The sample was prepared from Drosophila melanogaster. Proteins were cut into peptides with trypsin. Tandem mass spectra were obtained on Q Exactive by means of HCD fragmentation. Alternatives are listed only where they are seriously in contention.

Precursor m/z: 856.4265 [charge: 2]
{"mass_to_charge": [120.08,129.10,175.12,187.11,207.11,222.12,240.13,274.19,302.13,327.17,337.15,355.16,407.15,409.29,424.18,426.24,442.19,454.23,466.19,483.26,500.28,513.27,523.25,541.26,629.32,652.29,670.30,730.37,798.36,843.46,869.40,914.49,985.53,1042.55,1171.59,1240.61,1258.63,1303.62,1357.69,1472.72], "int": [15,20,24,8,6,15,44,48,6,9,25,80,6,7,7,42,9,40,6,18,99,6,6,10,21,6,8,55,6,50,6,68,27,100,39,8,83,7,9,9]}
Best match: [-17.0265]-QKDVSEGAALTEPEVR (very high)
Intensity explained: 92%; Backbone bonds with an ion: 13 of 15; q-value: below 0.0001; Residues the ladder does not order: Q1-K2, P13-E14
Fragment ions: 175.12 (y(1) +R), 274.19 (y(2) +V), 500.28 (y(4) +PE), 629.32 (y(5) +E), 730.37 (y(6) +T), 843.46 (y(7) +L), 914.49 (y(8) +A), 985.53 (y(9) +A), 1042.55 (y(10) +G), 1171.59 (y(11) +E), 1258.63 (y(12) +S), 1357.69 (y(13) +V), 1472.72 (y(14) +D), 240.13 (b(2) +[-17.0265]-QK), 355.16 (b(3) +D), 454.23 (b(4) +V), 541.26 (b(5) +S), 670.30 (b(6) +E), 798.36 (b(8) +GA), 869.40 (b(9) +A), 483.26 (y(4)-17), 513.27 (y(10)-17^2), 1240.61 (y(12)-18), 222.12 (b(2)-18), 337.15 (b(3)-18), 523.25 (b(5)-18), 652.29 (b(6)-18), 327.17 (a(3)), 426.24 (a(4)), 187.11 (int. VS), 302.13 (int. DVS)